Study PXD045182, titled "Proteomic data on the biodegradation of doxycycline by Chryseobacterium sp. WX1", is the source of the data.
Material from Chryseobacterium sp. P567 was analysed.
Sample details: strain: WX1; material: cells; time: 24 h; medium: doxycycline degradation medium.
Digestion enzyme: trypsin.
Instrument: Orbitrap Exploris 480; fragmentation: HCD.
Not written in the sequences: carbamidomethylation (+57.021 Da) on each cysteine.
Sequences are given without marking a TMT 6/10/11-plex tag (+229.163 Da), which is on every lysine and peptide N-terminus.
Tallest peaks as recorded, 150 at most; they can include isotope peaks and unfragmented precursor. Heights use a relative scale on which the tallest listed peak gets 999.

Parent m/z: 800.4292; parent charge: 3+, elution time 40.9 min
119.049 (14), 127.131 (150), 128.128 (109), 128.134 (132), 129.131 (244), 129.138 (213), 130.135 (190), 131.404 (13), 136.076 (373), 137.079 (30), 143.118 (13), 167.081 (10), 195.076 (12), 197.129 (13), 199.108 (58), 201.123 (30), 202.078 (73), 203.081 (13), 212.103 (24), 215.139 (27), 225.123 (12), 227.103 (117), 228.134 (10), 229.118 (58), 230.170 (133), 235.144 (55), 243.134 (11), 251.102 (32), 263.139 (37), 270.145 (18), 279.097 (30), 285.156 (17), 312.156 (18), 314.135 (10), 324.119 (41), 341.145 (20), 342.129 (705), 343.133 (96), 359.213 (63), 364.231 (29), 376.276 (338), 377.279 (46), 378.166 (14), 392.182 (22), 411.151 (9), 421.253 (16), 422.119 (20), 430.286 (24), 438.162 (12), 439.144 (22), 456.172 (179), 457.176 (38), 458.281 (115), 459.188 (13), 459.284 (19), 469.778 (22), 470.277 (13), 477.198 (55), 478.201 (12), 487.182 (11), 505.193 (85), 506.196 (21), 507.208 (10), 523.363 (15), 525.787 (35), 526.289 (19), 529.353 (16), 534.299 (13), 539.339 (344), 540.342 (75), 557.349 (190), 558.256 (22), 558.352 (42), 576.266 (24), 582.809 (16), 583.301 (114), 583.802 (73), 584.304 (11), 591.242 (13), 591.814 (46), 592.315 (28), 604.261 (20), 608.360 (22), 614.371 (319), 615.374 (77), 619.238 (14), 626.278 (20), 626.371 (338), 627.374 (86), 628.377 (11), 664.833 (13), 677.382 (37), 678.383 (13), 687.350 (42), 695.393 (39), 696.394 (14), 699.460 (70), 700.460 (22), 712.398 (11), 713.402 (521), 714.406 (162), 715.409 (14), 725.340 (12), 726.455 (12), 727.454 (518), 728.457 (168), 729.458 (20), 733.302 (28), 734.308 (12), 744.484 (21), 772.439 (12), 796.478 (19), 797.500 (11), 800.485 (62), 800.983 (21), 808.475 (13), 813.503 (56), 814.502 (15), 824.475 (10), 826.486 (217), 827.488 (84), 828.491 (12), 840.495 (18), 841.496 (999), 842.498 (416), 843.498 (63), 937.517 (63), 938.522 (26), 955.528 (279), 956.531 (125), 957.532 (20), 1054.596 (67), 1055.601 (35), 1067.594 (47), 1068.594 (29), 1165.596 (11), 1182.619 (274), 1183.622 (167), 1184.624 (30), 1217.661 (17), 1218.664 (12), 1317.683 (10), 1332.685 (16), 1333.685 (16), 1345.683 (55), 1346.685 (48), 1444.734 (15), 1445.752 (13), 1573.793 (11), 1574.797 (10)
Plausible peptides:
1) EVVGINPEDYVELSSYK, probability 65%
2) EVVGINPEDYVEISSYK, probability 35%
Measured neutral mass: 2398.266 Da
Peak labels, taking the likeliest candidate: 376.28 = y1, 539.34 = y2, 626.37 = y3, 713.40 = y4, 826.49 = y5, 955.53 = y6, 1054.60 = y7, 1217.66 = y8, 1332.69 = y9, 359.21 = b1, 458.28 = b2, 557.35 = b3, 614.37 = b4, 727.45 = b5, 841.50 = b6, 1067.59 = b8, 1182.62 = b9, 1345.68 = b10, 1573.79 = b12, 608.36 = y3-H2O, 695.39 = y4-H2O, 808.48 = y5-H2O, 937.52 = y6-H2O, 824.48 = b6-NH3, 1165.60 = b9-NH3, 430.29 = a2, 529.35 = a3, 699.46 = a5, 813.50 = a6, 1317.68 = a10, 199.11 = int. PE-CO, 201.12 = int. LS, 212.10 = int. NP, 215.14 = int. EL-CO, 225.12 = int. EL-H2O, 227.10 = int. PE, 228.13 = int. IN, 229.12 = int. VE, 235.14 = int. YV-CO, 243.13 = int. EL, 251.10 = int. SY, 263.14 = int. YV, 279.10 = int. DY, 285.16 = int. GIN, 324.12 = int. PED-H2O, 341.15 = int. NPE, 342.13 = int. PED, 378.17 = int. DYV, 392.18 = int. YVE, 456.17 = int. NPED, 505.19 = int. PEDY, 507.21 = int. EDYV, 604.26 = int. PEDYV, 733.30 = int. PEDYVE, 136.08 = immonium Y, 230.17 = tag ion, 127.13 = reporter ion, 128.13 = reporter ion, 128.13 = reporter ion, 129.13 = reporter ion, 129.14 = reporter ion, 130.14 = reporter ion, 137.08 = immonium Y isotope, 343.13 = int. PED isotope, 377.28 = y1 isotope, 457.18 = int. NPED isotope, 459.28 = b2 isotope, 506.20 = int. PEDY isotope, 540.34 = y2 isotope, 558.35 = b3 isotope, 615.37 = b4 isotope, 627.37 = y3 isotope, 628.38 = y3 2nd isotope, 696.39 = y4-H2O isotope, 700.46 = a5 isotope, 714.41 = y4 isotope, 715.41 = y4 2nd isotope, 728.46 = b5 isotope, 729.46 = b5 2nd isotope, 734.31 = int. PEDYVE isotope, 814.50 = a6 isotope, 827.49 = y5 isotope, 828.49 = y5 2nd isotope, 842.50 = b6 isotope, 843.50 = b6 2nd isotope, 938.52 = y6-H2O isotope, 956.53 = y6 isotope, 957.53 = y6 2nd isotope, 1055.60 = y7 isotope, 1068.59 = b8 isotope, 1183.62 = b9 isotope, 1184.62 = b9 2nd isotope, 1218.66 = y8 isotope, 1333.69 = y9 isotope, 1346.69 = b10 isotope, 1574.80 = b12 isotope